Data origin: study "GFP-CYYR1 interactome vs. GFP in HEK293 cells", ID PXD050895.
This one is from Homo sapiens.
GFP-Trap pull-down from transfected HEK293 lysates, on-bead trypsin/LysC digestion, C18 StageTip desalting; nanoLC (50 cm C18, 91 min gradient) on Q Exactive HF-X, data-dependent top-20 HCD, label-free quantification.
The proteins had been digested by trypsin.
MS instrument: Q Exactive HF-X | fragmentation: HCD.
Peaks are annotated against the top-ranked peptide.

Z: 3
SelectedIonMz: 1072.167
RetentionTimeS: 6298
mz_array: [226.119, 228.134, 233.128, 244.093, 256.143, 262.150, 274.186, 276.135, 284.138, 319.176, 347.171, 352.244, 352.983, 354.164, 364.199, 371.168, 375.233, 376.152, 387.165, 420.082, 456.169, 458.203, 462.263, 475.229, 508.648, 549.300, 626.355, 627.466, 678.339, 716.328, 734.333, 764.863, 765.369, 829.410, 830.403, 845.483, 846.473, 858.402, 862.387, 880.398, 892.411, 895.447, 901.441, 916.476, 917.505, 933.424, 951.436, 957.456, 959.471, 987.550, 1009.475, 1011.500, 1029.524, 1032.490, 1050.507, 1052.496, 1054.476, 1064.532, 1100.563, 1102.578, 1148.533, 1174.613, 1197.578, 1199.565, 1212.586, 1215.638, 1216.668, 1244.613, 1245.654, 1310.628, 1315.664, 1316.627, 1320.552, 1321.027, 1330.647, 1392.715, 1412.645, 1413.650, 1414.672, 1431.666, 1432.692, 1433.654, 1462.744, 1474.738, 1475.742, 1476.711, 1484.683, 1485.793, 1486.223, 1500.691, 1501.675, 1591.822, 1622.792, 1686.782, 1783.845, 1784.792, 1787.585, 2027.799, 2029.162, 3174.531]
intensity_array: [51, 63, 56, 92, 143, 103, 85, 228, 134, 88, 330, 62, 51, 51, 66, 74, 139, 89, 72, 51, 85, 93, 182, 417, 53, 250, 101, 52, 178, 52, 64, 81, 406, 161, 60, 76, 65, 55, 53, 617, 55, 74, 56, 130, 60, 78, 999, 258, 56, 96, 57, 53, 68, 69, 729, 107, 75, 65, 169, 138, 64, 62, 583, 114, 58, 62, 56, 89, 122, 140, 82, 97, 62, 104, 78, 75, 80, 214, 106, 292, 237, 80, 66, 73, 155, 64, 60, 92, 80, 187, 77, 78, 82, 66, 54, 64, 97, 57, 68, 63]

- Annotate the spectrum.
  274.186,y2
375.233,y3
462.263,y4
549.300,y5
678.339,y6
765.369,y7
880.398,y8
951.436,y9
1050.507,y10
1197.578,y11
1310.628,y12
1413.650,y13
1500.691,y14
1686.782,y15
1783.845,y16
892.411,y16^2+
276.135,b3
347.171,b4
475.229,b5
716.328,b8
829.410,b9
1029.524,b11
1100.563,b12
1316.627,b14
1431.666,b15
862.387,y8-H2O
933.424,y9-H2O
1032.490,y10-H2O
458.203,b5-NH3
1011.500,b11-H2O
1414.672,b15-NH3
1784.792,b18-NH3
319.176,a4
226.119,internal QP
256.143,internal PW-CO
284.138,internal PW
371.168,internal PWS
734.333,internal PWSCLF

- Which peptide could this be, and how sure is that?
  AGFAQPSGLSLASEDPWSCLFVADSESSTVR (confidence 99%)

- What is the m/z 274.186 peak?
  m/z 274.186 is y2: the last 2 residues (VR), charge 1+.

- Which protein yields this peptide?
  NHL repeat-containing protein 2 (NHLRC2, Q8NBF2), residues 407 to 437.